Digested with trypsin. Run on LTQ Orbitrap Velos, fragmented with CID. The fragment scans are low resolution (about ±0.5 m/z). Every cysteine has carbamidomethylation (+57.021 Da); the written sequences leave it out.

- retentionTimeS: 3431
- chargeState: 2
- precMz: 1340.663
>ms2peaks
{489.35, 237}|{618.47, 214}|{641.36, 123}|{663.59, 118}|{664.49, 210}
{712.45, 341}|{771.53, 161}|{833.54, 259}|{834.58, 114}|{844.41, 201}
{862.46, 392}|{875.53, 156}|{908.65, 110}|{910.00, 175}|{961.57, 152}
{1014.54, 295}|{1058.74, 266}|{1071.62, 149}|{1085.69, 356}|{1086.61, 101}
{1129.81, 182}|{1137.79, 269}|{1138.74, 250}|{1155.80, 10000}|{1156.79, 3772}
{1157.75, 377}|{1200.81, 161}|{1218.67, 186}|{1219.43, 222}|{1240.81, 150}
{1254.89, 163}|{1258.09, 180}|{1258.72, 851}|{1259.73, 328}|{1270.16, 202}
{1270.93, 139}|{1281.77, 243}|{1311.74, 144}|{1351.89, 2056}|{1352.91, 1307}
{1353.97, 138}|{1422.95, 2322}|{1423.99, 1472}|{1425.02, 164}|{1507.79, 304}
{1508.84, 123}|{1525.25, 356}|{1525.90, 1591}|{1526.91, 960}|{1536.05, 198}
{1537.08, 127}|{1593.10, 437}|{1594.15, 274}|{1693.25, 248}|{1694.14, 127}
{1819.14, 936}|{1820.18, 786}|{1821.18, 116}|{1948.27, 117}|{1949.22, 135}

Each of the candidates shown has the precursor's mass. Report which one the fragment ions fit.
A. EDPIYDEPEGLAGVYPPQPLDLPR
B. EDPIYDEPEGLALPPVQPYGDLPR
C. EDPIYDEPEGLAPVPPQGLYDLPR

Best fit: C
Looking at matched b and y ions, we get 11 for A, 11 for B and 18 for C.

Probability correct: 0.99
Fragment ions:
618.47	b5
833.54	y7
844.41	b7-H2O
862.46	b7
1058.74	y9
1137.79	y10-H2O
1155.80	y10
1156.79	y10 13C
1254.89	y11
1258.72	b11
1259.73	b11 13C
1311.74	b12-H2O
1351.89	y12
1352.91	y12 13C
1422.95	y13
1423.99	y13 13C
1507.79	b14-H2O
1525.90	b14
1526.91	b14 13C
1593.10	y15
1594.15	y15 13C
1819.14	y17
1820.18	y17 13C